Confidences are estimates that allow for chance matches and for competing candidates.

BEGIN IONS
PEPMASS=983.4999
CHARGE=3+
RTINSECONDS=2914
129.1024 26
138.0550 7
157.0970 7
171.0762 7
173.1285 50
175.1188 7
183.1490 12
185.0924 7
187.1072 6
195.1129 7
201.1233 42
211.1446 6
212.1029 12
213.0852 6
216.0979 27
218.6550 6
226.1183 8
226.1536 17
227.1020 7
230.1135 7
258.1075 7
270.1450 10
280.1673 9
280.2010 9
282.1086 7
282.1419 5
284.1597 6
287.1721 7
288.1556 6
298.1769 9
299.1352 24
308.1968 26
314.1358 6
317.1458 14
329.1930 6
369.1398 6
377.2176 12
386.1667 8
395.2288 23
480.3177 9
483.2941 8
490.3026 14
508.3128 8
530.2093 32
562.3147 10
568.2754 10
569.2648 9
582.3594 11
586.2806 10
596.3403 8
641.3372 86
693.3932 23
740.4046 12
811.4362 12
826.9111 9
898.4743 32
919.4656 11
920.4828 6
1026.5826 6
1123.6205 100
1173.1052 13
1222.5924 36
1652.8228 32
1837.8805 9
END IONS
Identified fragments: 175.1188 [y1 +R], 329.1930 [y3 +GP], 641.3372 [y7], 740.4046 [y8 +V], 811.4362 [y9 +A], 898.4743 [y10 +S], 1123.6205 [y12 +PK], 562.3147 [y12 2+], 1652.8228 [y17], 826.9111 [y17 2+], 1173.1052 [y24 2+], 201.1233 [b2 +SL], 288.1556 [b3 +S], 270.1450 [b3-H2O], 586.2806 [b6-H2O], 173.1285 [a2], 157.0970 [int(SP-CO)], 183.1490 [int(PI-CO)], 185.0924 [int(SP)], 195.1129 [int(PP)], 211.1446 [int(PI)], 212.1029 [int(PGG)], 213.0852 [int(DP)], 216.0979 [int(SQ)], 226.1183 [int(QP)], 226.1536 [int(PK)], 227.1020 [int(PE)], 230.1135 [int(QT)], 280.1673 [int(PIS-H2O)], 287.1721 [int(KSA)], 298.1769 [int(PIS)], 299.1352 [int(SQT-H2O)], 308.1968 [int(PPI)], 314.1358 [int(PES)], 317.1458 [int(SQT)], 395.2288 [int(SPPI)], 483.2941 [int(PKSAV)], 508.3128 [int(PPISI)], 530.2093 [int(PESTD)], 596.3403 [int(PISIGQ)]
Suggested sequence: SLSQTSPPISIGQPESTDPKSAVPGGTGPR (0.90)
Mods: none; Monoisotopic mass: 2947.4887 Da; Error: -3.7 ppm; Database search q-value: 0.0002; Neutral mass: 2947.478 Da; Residues the ladder does not order: S1-L2, Q4-S6, P7-Q13, P14-D18, P19-K20, P24-T27, G28-P29

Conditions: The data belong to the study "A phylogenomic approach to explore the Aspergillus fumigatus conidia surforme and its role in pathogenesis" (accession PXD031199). Recorded for this sample: material: conidial surface peptides (trypsin shaving); medium: potato dextrose agar. Digestion was done with trypsin. MS instrument: Q Exactive HF.